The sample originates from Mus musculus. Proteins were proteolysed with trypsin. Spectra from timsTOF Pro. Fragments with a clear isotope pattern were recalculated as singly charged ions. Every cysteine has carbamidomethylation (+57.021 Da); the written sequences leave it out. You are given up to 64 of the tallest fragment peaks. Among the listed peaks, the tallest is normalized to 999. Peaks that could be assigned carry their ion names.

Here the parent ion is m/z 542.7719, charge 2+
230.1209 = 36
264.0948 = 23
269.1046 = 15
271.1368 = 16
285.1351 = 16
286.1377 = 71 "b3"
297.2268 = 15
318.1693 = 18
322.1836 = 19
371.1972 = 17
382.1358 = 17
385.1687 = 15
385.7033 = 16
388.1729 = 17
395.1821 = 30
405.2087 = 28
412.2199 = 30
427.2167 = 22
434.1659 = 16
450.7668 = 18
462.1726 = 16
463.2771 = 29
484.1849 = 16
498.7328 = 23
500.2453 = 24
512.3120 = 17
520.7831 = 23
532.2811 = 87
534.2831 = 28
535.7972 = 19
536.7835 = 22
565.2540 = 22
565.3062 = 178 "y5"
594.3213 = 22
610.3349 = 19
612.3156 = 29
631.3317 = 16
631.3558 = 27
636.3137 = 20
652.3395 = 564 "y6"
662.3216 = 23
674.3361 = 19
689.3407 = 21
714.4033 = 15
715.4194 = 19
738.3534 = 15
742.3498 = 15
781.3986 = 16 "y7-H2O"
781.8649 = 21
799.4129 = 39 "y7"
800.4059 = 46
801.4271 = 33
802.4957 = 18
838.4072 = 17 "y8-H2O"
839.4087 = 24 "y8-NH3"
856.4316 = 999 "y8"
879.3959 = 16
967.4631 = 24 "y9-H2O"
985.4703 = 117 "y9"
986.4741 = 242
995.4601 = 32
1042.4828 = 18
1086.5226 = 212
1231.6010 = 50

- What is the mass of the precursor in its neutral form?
  1083.529 Da, where the mass equals 2 times (m/z − 1.00728).

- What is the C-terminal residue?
  Arginine (R).

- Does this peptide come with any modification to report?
  Modifications to report: none.

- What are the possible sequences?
  VEGFSGYAVR
Conf.: firm, 99%

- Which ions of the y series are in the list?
  y5, y6, y7, y8 and y9.